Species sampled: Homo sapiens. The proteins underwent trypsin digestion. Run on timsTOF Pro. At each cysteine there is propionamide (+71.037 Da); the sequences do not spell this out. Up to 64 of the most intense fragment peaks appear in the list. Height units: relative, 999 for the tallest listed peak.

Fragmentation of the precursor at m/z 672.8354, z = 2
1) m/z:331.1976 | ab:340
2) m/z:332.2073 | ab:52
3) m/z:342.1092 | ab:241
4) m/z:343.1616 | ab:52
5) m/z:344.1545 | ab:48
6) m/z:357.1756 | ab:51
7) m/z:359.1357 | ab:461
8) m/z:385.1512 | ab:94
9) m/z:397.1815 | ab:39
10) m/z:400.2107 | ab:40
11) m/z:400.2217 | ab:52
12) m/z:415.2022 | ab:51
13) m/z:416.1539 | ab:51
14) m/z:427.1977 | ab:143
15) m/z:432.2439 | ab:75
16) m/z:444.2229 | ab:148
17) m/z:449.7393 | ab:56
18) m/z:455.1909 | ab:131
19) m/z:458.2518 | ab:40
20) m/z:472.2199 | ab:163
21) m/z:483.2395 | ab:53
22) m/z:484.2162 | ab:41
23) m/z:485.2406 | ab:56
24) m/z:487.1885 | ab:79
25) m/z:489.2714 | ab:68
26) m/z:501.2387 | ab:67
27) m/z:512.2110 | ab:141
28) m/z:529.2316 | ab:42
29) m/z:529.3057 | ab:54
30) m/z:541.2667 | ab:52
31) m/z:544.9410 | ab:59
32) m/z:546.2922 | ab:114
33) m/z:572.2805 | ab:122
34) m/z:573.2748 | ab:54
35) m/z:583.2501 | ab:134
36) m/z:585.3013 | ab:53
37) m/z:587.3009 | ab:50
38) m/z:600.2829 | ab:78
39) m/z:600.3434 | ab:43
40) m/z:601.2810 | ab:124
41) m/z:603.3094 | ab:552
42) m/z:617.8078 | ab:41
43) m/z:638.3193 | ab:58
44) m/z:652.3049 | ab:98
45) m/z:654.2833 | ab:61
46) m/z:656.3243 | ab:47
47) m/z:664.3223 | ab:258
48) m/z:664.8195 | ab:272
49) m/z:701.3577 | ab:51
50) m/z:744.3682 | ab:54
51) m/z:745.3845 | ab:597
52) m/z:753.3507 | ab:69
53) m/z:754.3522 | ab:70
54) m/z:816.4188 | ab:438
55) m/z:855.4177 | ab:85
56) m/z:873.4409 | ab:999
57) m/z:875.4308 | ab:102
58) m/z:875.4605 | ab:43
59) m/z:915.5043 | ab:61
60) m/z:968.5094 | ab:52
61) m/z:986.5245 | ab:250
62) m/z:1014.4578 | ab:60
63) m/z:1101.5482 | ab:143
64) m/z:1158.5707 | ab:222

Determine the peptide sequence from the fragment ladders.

Precursor: m/z 672.8354; charge: 2+; neutral mass: 1343.656 Da.

y series, C-terminal residue first, counted from water plus a proton (19.018):
y ion 331.1976: +312.1798 = a gap that this step does not resolve
y ion 432.2439: +101.0463 = T
y ion 489.2714: +57.0275 = G
y ion 546.2922: +57.0208 = G
y ion 603.3094: +57.0172 = G
y ion 745.3845: +142.0751 = maybe A + A
y ion 816.4188: +71.0343 = A
y ion 873.4409: +57.0221 = G
y ion 986.5245: +113.0836 = L/I
y ion 1101.5482: +115.0237 = D
y ion 1158.5707: +57.0225 = G
Going from the last y ion to the whole peptide (MH+): 186.09 = W

b ions, from the N-terminus, starting at a proton (1.007):
b ion 359.1357: +358.1284 = a gap that this step does not resolve
b ion 472.2199: +113.0842 = L/I
b ion 529.2316: +57.0117 = G
b ion 600.2829: +71.0513 = A
b ion 1014.4578: +414.1749 = a gap that this step does not resolve
Spacing between the final b ion and MH+ minus water: 312.20 = maybe R + R

Reading, N- to C-terminus: WGDLGA<142.0751>GGGT<312.1798> (unresolved stretches are given as masses). Mass does not tell L from I, so L stands for either.

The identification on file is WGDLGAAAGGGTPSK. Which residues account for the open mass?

142.0751: AA, 142.074 by calculation
312.1798: PSK, 312.180 by calculation
Its calculated mass is 1343.647 Da, and the precursor gives 1343.656.

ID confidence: very high, 99%
Peak annotations:
331.1976 → y(3)
343.1616 → int GDLG
357.1756 → int DLGA
359.1357 → b(3)
432.2439 → y(4)
444.2229 → a(4)
472.2199 → b(4)
489.2714 → y(5)
529.2316 → b(5)
546.2922 → y(6)
572.2805 → a(6)
585.3013 → y(7)-H2O
600.2829 → b(6)
603.3094 → y(7)
656.3243 → y(8)-H2O
664.3223 → precursor-NH3++
664.8195 → precursor-NH3++ 13C
745.3845 → y(9)
816.4188 → y(10)
855.4177 → y(11)-H2O
873.4409 → y(11)
968.5094 → y(12)-H2O
986.5245 → y(12)
1014.4578 → b(12)
1101.5482 → y(13)
1158.5707 → y(14)